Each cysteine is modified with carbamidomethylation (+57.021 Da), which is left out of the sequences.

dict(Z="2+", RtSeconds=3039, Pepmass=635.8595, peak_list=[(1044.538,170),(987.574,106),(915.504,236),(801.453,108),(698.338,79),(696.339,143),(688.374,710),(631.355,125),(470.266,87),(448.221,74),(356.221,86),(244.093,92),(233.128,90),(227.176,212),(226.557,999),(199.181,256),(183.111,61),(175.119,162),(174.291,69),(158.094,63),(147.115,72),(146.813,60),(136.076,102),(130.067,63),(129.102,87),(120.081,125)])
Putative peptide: ILENIGGAGASLR 0.99
Modifications: none | Molecular formula: C54H95N17O18 | Theoretical neutral mass: 1269.7041 Da | Mass error: +0.3 ppm | Explained intensity: 52% | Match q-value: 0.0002 | From protein: MTHFR SAM-binding regulatory domain-containing protein (FOMPIDRAFT_1167087, S8F566)
Marked peaks: {"158.094": "y1-NH3", "175.119": "y1", "199.181": "a2", "227.176": "b2", "244.093": "int EN", "356.221": "b3", "470.266": "b4", "631.355": "y7", "688.374": "y8", "801.453": "y9", "915.504": "y10", "1044.538": "y11"}

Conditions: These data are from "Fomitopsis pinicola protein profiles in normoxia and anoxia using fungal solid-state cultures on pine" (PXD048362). In terms of species, the sample is from Fomitopsis pinicola. Peptides were generated by digestion with trypsin. Instrument of acquisition: Orbitrap Exploris 480.